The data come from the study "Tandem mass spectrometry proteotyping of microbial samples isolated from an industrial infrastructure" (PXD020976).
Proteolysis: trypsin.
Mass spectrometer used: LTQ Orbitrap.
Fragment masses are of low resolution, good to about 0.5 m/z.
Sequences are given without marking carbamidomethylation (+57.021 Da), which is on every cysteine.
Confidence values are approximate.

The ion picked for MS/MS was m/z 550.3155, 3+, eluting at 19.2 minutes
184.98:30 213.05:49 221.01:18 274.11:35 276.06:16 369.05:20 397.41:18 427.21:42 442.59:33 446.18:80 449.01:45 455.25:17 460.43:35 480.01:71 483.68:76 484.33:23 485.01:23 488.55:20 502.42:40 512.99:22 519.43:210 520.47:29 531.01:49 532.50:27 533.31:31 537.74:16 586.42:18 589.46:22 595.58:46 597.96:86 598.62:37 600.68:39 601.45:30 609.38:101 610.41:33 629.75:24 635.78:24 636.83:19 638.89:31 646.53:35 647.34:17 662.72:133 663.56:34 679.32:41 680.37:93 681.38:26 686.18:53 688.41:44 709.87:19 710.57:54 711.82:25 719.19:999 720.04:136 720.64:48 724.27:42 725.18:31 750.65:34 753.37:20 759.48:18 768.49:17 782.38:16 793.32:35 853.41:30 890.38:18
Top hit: LVLEVAQHLGESVVR (firm, 99%)
Modified residues: none
Mass error: -3.7 ppm
Explained intensity: 43%
Source protein: ATP synthase subunit beta (LEL_05987, A0A168GC89)
Protein positions: 83-97
Measured neutral mass: 1647.925 Da
Stretches of unproven order: L1-V2, V5-Q7, V14-R15
Ions assigned:
184.98 30 unknown
213.05 49 b2
221.01 18 unknown
274.11 35 y2
276.06 16 unknown
369.05 20 unknown
397.41 18 unknown
427.21 42 unknown
442.59 33 unknown
446.18 80 unknown
449.01 45 unknown
455.25 17 unknown
460.43 35 y4
480.01 71 unknown
483.68 76 unknown
484.33 23 unknown
485.01 23 unknown
488.55 20 unknown
502.42 40 b9++
512.99 22 unknown
519.43 210 unknown
520.47 29 unknown
531.01 49 b10++
532.50 27 unknown
533.31 31 unknown
537.74 16 unknown
586.42 18 unknown
589.46 22 unknown
595.58 46 unknown
597.96 86 y11++
598.62 37 unknown
600.68 39 unknown
601.45 30 unknown
609.38 101 unknown
610.41 33 unknown
629.75 24 unknown
635.78 24 unknown
636.83 19 unknown
638.89 31 b12++
646.53 35 unknown
647.34 17 unknown
662.72 133 y12++
663.56 34 unknown
679.32 41 unknown
680.37 93 unknown
681.38 26 unknown
686.18 53 unknown
688.41 44 b13++
709.87 19 unknown
710.57 54 unknown
711.82 25 unknown
719.19 999 y13++
720.04 136 unknown
720.64 48 unknown
724.27 42 unknown
725.18 31 unknown
750.65 34 unknown
753.37 20 b7
759.48 18 y7
768.49 17 unknown
782.38 16 unknown
793.32 35 unknown
853.41 30 unknown
890.38 18 unknown